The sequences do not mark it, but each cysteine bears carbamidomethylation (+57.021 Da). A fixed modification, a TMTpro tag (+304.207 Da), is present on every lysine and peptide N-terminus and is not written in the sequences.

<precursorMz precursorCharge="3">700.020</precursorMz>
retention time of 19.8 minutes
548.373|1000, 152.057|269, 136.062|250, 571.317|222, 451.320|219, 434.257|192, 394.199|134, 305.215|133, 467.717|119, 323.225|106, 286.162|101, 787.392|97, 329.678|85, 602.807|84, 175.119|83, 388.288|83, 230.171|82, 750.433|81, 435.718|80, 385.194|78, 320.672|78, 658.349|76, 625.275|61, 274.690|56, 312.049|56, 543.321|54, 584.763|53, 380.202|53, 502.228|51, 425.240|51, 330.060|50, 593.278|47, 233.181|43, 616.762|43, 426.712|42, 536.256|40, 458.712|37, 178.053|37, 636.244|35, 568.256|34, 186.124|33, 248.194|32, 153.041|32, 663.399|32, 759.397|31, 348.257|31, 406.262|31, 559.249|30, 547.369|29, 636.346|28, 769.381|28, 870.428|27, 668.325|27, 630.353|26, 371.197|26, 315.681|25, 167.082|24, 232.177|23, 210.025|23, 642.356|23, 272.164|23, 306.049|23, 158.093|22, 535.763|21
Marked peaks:
451.320  y(1)
548.373  y(2)
274.690  y(2)++
663.399  y(3)
750.433  y(4)
434.257  b(1)
571.317  b(2)
286.162  b(2)++
658.349  b(3)
329.678  b(3)++
787.392  b(4)
394.199  b(4)++
467.717  b(5)++
568.256  b(7)++
625.275  b(8)++
320.672  b(3)-H2O++
769.381  b(4)-H2O
385.194  b(4)-H2O++
870.428  b(5)-CH4SO
458.712  b(5)-H2O++
502.228  b(6)-H2O++
559.249  b(7)-H2O++
616.762  b(8)-NH3++
406.262  a(1)
543.321  a(2)
630.353  a(3)
759.397  a(4)
305.215  cleaved tag
Candidates:
1. EHSEM[+15.9949]SNNVSDPK - near certain
Modifications: oxidation on M5; Theoretical neutral mass: 2097.0294 Da; Protein match: DNA-binding protein SATB1 (Satb1, Q60611); Protein positions: 12-24; Protein's organism: Mus musculus; Neutral mass: 2097.038 Da; Order taken from the database: S6-N7

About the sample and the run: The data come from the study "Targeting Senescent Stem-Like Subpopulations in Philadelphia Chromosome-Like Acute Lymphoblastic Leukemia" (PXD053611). The sample under study is from Mus musculus. Sample conditions: run type: fraction series; material: leukemia cells from xenograft; health: CRLF2-rearranged Ph-like B-cell acute lymphoblastic leukemia; treatment: ruxolitinib in vivo; extract: TiO2 phosphopeptide enrichment; mixed channels: ruxolitinib 0, 3, 7, 28, 56 days in two xenograft models; fraction: 13. The digestion used trypsin. Instrument: Q Exactive HF; fragmentation: HCD.